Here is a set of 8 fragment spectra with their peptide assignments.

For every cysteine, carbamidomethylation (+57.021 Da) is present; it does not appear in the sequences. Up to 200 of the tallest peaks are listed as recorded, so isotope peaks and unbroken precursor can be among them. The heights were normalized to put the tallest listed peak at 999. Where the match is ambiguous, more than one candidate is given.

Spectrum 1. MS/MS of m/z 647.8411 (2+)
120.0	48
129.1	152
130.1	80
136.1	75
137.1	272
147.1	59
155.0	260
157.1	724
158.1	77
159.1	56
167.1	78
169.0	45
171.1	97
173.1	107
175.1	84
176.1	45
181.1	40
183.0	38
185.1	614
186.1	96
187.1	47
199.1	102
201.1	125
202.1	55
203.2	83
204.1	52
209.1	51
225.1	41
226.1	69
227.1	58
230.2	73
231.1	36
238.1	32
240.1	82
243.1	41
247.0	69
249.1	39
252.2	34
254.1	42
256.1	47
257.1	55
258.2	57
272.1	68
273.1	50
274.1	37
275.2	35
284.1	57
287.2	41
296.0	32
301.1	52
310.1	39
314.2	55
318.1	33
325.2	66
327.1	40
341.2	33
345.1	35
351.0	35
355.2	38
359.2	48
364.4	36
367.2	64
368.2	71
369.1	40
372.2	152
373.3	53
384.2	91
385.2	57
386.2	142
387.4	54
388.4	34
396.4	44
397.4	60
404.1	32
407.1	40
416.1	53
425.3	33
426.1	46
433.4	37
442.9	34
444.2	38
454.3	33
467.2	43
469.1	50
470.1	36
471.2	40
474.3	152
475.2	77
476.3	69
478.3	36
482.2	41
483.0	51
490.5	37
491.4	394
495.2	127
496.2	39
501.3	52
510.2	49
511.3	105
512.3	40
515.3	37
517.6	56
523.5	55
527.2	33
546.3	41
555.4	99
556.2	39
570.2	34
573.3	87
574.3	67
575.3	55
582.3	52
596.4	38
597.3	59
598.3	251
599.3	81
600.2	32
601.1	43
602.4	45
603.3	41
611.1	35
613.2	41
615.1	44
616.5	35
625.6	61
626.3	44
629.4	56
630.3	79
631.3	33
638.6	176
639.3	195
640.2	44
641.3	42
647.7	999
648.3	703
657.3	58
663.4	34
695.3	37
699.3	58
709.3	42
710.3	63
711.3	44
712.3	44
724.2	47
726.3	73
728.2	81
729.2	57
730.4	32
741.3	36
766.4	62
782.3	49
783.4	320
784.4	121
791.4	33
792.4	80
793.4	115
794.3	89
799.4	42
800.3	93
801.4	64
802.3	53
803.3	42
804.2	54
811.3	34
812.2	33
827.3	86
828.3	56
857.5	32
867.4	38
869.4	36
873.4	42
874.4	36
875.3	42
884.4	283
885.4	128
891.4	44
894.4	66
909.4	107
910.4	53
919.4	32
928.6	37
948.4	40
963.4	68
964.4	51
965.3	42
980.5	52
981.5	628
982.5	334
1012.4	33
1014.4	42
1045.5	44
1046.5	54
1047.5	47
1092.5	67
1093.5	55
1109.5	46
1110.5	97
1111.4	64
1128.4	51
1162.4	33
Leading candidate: ALEPTGQSGEAVK[Label:13C(6)15N(2)]
Match confidence: 0.99
Annotated peaks: 155.0 y1, 254.1 y2, 325.2 y3, 454.3 y4, 511.3 y5, 598.3 y6, 726.3 y7, 783.4 y8, 884.4 y9, 981.5 y10, 491.4 y10²⁺, 1110.5 y11, 185.1 b2, 314.2 b3, 137.1 y1-H2O, 709.3 y7-NH3, 867.4 y9-NH3, 963.4 y10-H2O, 1092.5 y11-H2O, 167.1 b2-H2O, 157.1 a2, 599.3 y6 iso1, 885.4 y9 iso1, 964.4 y10-H2O iso1, 982.5 y10 iso1, 1111.4 y11 iso1

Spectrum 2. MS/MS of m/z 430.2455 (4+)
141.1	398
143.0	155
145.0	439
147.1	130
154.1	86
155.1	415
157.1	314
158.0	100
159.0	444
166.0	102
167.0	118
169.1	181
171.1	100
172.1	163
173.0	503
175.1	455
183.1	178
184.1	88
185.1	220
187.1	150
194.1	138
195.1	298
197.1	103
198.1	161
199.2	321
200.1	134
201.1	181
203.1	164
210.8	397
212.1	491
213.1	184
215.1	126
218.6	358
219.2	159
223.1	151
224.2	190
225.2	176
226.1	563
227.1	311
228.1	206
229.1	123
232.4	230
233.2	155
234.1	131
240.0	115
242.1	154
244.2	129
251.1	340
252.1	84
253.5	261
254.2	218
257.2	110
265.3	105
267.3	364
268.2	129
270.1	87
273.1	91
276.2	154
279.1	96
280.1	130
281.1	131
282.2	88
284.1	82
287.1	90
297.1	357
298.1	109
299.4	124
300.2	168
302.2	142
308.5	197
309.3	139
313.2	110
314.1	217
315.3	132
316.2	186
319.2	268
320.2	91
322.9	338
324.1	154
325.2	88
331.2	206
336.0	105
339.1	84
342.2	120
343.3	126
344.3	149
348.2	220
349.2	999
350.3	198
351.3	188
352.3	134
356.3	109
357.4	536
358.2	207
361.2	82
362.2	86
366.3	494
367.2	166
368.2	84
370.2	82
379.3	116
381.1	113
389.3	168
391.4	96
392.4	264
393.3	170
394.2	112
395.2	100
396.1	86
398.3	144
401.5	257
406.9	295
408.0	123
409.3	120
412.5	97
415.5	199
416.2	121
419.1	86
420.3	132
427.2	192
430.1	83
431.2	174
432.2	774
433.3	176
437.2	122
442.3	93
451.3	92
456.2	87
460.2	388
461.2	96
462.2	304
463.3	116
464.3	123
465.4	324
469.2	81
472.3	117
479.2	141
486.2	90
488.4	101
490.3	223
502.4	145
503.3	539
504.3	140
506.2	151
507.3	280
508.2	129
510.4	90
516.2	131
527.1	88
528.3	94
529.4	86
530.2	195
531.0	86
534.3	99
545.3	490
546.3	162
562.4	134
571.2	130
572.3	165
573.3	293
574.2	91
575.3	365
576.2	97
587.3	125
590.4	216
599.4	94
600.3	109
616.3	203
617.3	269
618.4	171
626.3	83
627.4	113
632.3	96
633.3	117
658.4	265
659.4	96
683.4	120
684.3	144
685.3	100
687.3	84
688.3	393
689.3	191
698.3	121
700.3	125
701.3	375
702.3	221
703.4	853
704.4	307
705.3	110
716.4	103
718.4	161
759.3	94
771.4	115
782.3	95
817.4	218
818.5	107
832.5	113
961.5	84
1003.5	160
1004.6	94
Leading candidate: APQAPLHSVVQQLHGK[Label:13C(6)15N(2)]
Match confidence: 0.99
Annotated peaks: 155.1 y1, 212.1 y2, 349.2 y3, 462.2 y4, 590.4 y5, 718.4 y6, 817.4 y7, 1003.5 y9, 502.4 y9²⁺, 169.1 b2, 297.1 b3, 465.4 b5, 141.1 a2, 350.3 y3 iso1, 463.3 y4 iso1, 818.5 y7 iso1, 1004.6 y9 iso1

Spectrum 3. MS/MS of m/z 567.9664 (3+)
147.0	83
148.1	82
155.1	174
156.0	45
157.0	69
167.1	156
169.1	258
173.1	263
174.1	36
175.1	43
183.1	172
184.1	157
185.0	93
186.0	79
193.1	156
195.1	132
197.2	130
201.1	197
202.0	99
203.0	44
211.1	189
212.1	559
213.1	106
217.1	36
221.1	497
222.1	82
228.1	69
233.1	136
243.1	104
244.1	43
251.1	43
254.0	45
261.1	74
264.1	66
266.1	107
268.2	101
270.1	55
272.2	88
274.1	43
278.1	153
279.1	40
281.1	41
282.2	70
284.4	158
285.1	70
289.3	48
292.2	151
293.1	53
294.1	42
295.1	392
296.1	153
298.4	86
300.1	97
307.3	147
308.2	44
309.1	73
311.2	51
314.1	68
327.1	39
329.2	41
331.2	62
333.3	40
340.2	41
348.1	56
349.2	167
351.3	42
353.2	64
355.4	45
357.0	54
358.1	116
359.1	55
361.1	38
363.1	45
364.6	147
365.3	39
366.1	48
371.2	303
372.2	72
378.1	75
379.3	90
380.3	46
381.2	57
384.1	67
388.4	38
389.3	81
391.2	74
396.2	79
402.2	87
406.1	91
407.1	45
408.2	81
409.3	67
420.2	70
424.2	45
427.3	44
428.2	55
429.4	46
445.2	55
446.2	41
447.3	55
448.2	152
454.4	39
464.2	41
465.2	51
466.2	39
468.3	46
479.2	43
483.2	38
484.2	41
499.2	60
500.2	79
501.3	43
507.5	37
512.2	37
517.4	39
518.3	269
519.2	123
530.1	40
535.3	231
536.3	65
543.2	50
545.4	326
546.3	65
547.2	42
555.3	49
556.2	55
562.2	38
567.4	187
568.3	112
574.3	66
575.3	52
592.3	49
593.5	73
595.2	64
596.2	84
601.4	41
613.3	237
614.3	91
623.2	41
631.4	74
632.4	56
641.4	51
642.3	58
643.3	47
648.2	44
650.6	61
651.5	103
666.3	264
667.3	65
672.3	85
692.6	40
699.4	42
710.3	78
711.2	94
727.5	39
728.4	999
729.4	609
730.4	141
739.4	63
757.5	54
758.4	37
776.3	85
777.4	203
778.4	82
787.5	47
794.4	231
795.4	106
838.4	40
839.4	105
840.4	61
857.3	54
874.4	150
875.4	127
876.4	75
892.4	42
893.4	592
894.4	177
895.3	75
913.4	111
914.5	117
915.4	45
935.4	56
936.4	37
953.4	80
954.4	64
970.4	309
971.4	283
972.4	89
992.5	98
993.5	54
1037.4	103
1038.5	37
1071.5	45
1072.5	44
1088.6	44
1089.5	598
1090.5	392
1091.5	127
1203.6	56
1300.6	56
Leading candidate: ISSNPNPVVQMSVGHK[Label:13C(6)15N(2)]
Match confidence: 0.99
Annotated peaks: 155.1 y1, 292.2 y2, 349.2 y3, 448.2 y4, 535.3 y5, 268.2 y5²⁺, 666.3 y6, 794.4 y7, 893.4 y8, 992.5 y9, 1089.5 y10, 545.4 y10²⁺, 1203.6 y11, 1300.6 y12, 201.1 b2, 402.2 b4, 499.2 b5, 613.3 b6, 710.3 b7, 518.3 y5-NH3, 777.4 y7-NH3, 183.1 b2-H2O, 173.1 a2, 519.2 y5-NH3 iso1, 536.3 y5 iso1, 614.3 b6 iso1, 667.3 y6 iso1, 778.4 y7-NH3 iso1, 795.4 y7 iso1, 894.4 y8 iso1, 993.5 y9 iso1, 1090.5 y10 iso1

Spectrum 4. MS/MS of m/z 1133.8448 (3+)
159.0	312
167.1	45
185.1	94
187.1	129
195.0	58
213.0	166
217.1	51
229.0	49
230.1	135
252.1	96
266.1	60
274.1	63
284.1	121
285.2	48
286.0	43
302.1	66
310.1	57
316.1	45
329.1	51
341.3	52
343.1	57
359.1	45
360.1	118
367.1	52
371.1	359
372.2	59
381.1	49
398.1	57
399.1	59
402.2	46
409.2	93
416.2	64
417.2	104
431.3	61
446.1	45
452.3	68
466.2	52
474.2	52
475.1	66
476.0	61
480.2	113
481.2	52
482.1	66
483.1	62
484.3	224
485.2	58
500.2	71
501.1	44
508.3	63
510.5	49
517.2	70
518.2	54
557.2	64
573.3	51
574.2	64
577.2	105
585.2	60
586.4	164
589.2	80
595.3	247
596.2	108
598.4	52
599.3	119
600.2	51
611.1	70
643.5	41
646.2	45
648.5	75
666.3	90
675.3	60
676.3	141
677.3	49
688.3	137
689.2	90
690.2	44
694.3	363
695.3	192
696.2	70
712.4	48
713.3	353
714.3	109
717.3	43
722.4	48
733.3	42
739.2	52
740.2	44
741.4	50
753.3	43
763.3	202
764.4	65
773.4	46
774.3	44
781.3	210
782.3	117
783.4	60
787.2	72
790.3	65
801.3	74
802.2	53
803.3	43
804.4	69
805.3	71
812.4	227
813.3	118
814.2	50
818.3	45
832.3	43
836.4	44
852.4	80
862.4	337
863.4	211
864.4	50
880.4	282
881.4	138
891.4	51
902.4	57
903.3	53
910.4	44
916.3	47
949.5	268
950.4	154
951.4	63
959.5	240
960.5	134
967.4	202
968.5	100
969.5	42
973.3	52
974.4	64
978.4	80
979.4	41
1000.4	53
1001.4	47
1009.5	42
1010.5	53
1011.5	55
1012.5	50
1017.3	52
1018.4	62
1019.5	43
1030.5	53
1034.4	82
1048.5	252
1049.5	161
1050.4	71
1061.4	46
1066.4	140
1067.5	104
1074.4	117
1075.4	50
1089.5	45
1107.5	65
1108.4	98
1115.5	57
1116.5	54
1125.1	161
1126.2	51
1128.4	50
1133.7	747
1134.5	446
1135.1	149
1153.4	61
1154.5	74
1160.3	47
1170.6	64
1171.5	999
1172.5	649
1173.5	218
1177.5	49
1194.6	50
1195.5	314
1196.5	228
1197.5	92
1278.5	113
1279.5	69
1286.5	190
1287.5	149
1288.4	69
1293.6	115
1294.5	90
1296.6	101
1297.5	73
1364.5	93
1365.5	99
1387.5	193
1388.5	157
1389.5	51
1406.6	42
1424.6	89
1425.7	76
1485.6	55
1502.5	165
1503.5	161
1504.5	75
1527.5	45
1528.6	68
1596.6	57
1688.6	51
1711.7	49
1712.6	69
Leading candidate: SVVGHDVSVSVETQGDDWDTDPDFVNDISEK[Label:13C(6)15N(2)]
Match confidence: 0.99
Annotated peaks: 284.1 y2, 371.1 y3, 599.3 y5, 713.3 y6, 812.4 y7, 959.5 y8, 1074.4 y9, 1171.5 y10, 586.4 y10²⁺, 1286.5 y11, 1387.5 y12, 1502.5 y13, 1688.6 y14, 902.4 y15²⁺, 187.1 b2, 343.1 b4, 480.2 b5, 595.3 b6, 694.3 b7, 781.3 b8, 880.4 b9, 967.4 b10, 1066.4 b11, 1195.5 b12, 1296.6 b13, 1424.6 b14, 1711.7 b17, 266.1 y2-H2O, 466.2 y4-H2O, 577.2 b6-H2O, 676.3 b7-H2O, 763.3 b8-H2O, 862.4 b9-H2O, 1177.5 b12-H2O, 1278.5 b13-H2O, 1406.6 b14-H2O, 666.3 a7, 852.4 a9, 484.3 y4 or b10²⁺, 949.5 b18²⁺ or b10-H2O, 1048.5 b11-H2O or b20-H2O²⁺, 159.0 imm(W), 372.2 y3 iso1, 596.2 b6 iso1, 600.2 y5 iso1, 677.3 b7-H2O iso1, 714.3 y6 iso1, 764.4 b8-H2O iso1, 782.3 b8 iso1, 813.3 y7 iso1, 863.4 b9-H2O iso1, 881.4 b9 iso1, 960.5 y8 iso1, 968.5 b10 iso1, 1067.5 b11 iso1, 1075.4 y9 iso1, 1172.5 y10 iso1, 1196.5 b12 iso1, 1279.5 b13-H2O iso1, 1287.5 y11 iso1, 1297.5 b13 iso1, 1388.5 y12 iso1, 1425.7 b14 iso1, 1503.5 y13 iso1

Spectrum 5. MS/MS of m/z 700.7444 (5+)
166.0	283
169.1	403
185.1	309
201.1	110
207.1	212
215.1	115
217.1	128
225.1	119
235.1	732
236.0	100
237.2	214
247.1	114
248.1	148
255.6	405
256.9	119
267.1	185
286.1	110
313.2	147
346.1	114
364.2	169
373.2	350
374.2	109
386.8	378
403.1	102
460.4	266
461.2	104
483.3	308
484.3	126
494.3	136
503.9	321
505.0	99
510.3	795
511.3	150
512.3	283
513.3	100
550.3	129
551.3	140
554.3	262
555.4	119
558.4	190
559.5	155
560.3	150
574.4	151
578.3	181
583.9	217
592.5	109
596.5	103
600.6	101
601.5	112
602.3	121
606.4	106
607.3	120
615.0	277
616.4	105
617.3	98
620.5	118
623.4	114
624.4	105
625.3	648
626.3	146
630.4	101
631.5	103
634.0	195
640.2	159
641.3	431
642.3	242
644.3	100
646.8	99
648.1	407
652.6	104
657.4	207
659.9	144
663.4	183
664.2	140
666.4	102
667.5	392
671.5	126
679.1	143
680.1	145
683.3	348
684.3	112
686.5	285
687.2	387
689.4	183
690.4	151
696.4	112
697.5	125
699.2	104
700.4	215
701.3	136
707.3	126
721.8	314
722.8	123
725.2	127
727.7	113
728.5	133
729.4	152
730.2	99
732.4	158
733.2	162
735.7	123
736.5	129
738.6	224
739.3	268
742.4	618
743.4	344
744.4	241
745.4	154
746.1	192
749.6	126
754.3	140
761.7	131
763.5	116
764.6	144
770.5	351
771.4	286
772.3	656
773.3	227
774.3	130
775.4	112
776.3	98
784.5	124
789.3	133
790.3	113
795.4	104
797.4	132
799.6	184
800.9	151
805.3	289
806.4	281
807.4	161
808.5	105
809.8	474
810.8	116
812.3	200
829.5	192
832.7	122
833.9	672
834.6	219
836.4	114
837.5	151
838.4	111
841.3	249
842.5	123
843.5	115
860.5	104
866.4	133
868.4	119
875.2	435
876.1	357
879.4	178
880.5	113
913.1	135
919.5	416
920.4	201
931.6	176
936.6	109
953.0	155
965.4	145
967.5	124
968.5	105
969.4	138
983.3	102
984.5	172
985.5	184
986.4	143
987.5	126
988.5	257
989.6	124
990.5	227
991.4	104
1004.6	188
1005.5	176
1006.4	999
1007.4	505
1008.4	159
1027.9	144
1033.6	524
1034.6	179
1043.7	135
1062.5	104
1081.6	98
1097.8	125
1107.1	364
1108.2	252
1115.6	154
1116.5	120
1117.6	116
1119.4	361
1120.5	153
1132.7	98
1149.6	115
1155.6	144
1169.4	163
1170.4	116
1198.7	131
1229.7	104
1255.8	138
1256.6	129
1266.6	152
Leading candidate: APPHELTEEEK[Label:13C(6)15N(2)]QQILHSEEFLSFFDHSTR[Label:13C(6)15N(4)]
Match confidence: 0.99
Annotated peaks: 185.1 y1, 286.1 y2, 373.2 y3, 510.3 y4, 255.6 y4²⁺, 625.3 y5, 772.3 y6, 386.8 y6²⁺, 919.5 y7, 1006.4 y8, 503.9 y8²⁺, 1119.4 y9, 1266.6 y10, 875.2 y14²⁺, 931.6 y15²⁺, 169.1 b2, 248.1 b3-H2O, 374.2 y3 iso1, 511.3 y4 iso1, 626.3 y5 iso1, 773.3 y6 iso1, 920.4 y7 iso1, 1007.4 y8 iso1, 1120.5 y9 iso1

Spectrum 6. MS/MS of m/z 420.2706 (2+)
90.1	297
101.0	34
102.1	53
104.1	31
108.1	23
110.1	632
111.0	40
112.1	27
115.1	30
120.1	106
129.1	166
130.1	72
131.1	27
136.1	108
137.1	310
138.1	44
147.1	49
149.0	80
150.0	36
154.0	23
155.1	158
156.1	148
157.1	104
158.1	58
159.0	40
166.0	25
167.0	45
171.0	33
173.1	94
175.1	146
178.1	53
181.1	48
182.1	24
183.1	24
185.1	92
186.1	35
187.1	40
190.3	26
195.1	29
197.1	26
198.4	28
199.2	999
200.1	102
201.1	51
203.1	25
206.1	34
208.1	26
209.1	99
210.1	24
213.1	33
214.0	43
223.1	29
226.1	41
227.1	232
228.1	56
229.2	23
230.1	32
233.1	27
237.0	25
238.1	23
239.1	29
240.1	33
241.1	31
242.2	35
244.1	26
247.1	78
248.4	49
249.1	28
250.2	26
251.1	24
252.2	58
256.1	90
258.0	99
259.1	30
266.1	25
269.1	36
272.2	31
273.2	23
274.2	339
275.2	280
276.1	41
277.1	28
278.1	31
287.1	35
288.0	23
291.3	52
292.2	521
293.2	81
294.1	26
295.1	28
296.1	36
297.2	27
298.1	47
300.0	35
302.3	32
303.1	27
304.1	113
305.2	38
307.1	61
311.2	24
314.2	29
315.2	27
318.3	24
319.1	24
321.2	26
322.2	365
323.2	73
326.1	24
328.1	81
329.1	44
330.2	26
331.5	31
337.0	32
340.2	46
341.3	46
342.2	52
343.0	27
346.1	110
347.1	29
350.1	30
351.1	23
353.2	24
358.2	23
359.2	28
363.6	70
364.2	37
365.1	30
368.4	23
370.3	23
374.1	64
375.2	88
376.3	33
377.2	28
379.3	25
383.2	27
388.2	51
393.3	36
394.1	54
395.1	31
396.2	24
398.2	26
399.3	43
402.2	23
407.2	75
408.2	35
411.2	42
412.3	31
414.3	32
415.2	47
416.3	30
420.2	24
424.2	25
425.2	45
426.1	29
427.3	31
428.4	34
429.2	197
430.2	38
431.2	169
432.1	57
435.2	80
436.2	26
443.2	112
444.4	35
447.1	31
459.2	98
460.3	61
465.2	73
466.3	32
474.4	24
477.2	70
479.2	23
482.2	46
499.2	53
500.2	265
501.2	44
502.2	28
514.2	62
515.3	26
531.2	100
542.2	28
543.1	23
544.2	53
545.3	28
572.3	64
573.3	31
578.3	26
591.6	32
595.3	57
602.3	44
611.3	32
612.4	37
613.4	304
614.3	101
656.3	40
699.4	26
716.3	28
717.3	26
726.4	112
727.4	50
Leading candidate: LLLAHHK[Label:13C(6)15N(2)]
Match confidence: 0.99
Annotated peaks: 155.1 y1, 292.2 y2, 429.2 y3, 500.2 y4, 613.4 y5, 726.4 y6, 227.1 b2, 340.2 b3, 137.1 y1-H2O, 274.2 y2-H2O, 209.1 b2-H2O, 322.2 b3-H2O, 199.2 a2, 110.1 imm(H), 430.2 y3 iso1, 501.2 y4 iso1, 614.3 y5 iso1, 727.4 y6 iso1

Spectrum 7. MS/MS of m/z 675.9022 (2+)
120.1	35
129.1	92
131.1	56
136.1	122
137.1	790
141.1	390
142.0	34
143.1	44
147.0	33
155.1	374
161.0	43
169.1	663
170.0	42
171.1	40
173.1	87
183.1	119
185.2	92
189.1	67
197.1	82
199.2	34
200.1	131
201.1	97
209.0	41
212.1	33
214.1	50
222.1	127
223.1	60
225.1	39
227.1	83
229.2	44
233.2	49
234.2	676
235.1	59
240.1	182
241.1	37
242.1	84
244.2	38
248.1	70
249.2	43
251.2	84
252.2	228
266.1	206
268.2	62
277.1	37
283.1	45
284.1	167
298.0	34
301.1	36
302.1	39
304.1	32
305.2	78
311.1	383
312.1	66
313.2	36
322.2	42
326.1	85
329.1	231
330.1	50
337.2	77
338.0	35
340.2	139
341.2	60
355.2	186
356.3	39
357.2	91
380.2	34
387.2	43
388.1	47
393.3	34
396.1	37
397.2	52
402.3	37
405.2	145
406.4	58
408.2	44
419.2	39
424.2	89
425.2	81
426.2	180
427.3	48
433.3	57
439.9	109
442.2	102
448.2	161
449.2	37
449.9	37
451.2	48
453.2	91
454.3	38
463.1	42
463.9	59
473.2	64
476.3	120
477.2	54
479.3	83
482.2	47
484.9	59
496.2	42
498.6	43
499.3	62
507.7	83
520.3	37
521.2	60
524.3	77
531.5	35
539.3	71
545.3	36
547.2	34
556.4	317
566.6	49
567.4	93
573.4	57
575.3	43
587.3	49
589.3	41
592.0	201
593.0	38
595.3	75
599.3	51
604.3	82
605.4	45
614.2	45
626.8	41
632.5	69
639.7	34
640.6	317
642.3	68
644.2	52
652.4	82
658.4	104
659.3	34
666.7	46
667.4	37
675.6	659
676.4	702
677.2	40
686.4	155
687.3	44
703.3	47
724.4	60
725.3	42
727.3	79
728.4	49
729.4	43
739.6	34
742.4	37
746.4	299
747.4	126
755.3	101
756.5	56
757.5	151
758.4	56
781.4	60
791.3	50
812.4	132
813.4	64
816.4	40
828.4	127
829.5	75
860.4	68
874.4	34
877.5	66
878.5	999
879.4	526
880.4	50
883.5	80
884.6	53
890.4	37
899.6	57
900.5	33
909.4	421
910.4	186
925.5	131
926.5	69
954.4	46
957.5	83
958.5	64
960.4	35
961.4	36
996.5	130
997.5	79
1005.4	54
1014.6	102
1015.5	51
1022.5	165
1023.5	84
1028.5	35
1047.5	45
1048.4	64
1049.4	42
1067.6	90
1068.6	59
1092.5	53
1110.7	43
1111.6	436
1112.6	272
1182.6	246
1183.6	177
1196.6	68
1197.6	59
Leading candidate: APAPK[Label:13C(6)15N(2)]PELIAAEK[Label:13C(6)15N(2)]
Match confidence: 0.99
Annotated peaks: 155.1 y1, 284.1 y2, 355.2 y3, 426.2 y4, 539.3 y5, 652.4 y6, 781.4 y7, 878.5 y8, 439.9 y8²⁺, 1014.6 y9, 1111.6 y10, 556.4 y10²⁺, 1182.6 y11, 592.0 y11²⁺, 640.6 y12²⁺, 169.1 b2, 240.1 b3, 473.2 b5, 812.4 b8, 925.5 b9, 996.5 b10, 1067.6 b11, 1196.6 b12, 137.1 y1-H2O, 266.1 y2-H2O, 408.2 y4-H2O, 222.1 b3-H2O, 141.1 a2, 212.1 a3, 356.3 y3 iso1, 427.3 y4 iso1, 813.4 b8 iso1, 879.4 y8 iso1, 926.5 b9 iso1, 997.5 b10 iso1, 1015.5 y9 iso1, 1068.6 b11 iso1, 1112.6 y10 iso1, 1183.6 y11 iso1, 1197.6 b12 iso1

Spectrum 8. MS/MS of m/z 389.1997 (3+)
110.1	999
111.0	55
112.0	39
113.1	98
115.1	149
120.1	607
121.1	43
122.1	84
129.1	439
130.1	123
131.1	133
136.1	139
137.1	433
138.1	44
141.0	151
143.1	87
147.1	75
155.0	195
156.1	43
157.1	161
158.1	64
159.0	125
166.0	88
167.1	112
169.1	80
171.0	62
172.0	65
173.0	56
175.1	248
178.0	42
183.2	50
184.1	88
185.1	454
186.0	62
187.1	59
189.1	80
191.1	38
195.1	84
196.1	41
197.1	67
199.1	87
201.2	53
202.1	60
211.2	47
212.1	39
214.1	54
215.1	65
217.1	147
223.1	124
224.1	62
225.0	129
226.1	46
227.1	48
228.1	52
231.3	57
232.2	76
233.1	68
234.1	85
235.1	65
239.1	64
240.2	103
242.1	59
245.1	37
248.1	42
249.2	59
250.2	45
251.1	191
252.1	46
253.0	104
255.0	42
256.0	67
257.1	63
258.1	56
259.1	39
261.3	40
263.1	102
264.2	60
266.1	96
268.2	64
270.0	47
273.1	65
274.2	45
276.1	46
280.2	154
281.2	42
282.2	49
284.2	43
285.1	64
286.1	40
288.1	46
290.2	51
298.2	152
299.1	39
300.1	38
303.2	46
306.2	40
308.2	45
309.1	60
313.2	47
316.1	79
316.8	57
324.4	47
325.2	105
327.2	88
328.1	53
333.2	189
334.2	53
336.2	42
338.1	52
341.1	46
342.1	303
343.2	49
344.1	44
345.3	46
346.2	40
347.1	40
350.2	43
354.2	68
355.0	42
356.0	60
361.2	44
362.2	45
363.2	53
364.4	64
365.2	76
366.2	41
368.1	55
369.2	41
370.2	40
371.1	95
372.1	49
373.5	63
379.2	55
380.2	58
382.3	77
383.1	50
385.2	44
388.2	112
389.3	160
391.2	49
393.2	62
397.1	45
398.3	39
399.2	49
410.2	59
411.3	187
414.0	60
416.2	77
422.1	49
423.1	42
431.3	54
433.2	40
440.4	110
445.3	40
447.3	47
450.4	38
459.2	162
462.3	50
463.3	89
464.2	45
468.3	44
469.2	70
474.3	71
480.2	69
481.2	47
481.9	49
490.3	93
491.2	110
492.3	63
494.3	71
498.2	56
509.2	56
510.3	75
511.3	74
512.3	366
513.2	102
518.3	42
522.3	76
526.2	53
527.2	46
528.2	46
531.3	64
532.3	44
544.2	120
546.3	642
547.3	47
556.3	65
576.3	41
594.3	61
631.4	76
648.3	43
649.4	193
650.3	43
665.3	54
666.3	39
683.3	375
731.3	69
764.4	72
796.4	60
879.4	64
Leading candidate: GAGTDDHTLIR[Label:13C(6)15N(4)]
Match confidence: 0.99
Annotated peaks: 185.1 y1, 298.2 y2, 411.3 y3, 512.3 y4, 649.4 y5, 325.2 y5²⁺, 764.4 y6, 440.4 y7²⁺, 129.1 b2, 167.1 y1-H2O, 280.2 y2-H2O, 491.2 b10²⁺ or y8²⁺, 110.1 imm(H), 513.2 y4 iso1, 650.3 y5 iso1

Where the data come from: The analysed material came from Homo sapiens. Recorded on Orbitrap Fusion. Low-resolution MS/MS; allow 0.5 m/z on fragment masses.